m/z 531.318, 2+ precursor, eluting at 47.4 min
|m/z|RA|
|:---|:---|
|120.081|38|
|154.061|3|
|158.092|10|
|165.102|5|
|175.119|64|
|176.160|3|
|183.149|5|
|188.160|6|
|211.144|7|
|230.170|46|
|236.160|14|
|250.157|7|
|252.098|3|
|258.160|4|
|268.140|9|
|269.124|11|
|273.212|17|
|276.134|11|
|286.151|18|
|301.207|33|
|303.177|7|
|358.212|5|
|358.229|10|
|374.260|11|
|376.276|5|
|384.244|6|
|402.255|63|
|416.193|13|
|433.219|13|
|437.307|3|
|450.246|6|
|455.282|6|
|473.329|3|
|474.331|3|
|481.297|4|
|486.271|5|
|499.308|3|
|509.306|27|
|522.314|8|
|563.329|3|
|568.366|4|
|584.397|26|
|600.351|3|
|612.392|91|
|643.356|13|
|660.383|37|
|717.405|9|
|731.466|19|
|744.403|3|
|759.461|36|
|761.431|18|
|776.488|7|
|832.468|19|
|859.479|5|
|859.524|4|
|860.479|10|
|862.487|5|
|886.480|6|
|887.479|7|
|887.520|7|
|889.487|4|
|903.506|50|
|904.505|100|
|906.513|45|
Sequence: [+229.1629]-ATPLFQR - confident, 99%
Mods: a TMT 6/10/11-plex tag on the N-terminus
Molecular formula: C46[13C]4H81N12[15N]O12
Monoisotopic mass: 1060.6232 Da
Matched intensity: 61%
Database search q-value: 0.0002
Species: Drosophila melanogaster
Neutral mass: 1060.621 Da
Interpreted peaks:
imm(F): 120.081
y1-NH3: 158.092
y1: 175.119
int. PL-CO: 183.149
int. PL: 211.144
cleaved tag: 230.170
a1: 273.212
int. FQ: 276.134
y2-NH3: 286.151
b1: 301.207
y2: 303.177
int. PLF: 358.212
a2: 374.260
b2-H2O: 384.244
b2: 402.255
y3-NH3: 433.219
y3: 450.246
b3-H2O: 481.297
int. PLFQ: 486.271
b3: 499.308
p-H2O²⁺: 522.314
y4: 563.329
a4: 584.397
b4: 612.392
y5-NH3: 643.356
y5: 660.383
a5: 731.466
y6-NH3: 744.403
b5: 759.461
y6: 761.431
a6: 859.524
b6: 887.520

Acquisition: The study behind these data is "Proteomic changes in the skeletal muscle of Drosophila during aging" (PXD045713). This sample is of Drosophila melanogaster origin. Sample conditions: run type: fraction series; strain: w1118; material: thorax (skeletal muscle), male; mixed conditions: age 1 week and 8 weeks; fraction: 1. Cleaved with trypsin. Data were collected with HCD fragmentation on Orbitrap Fusion.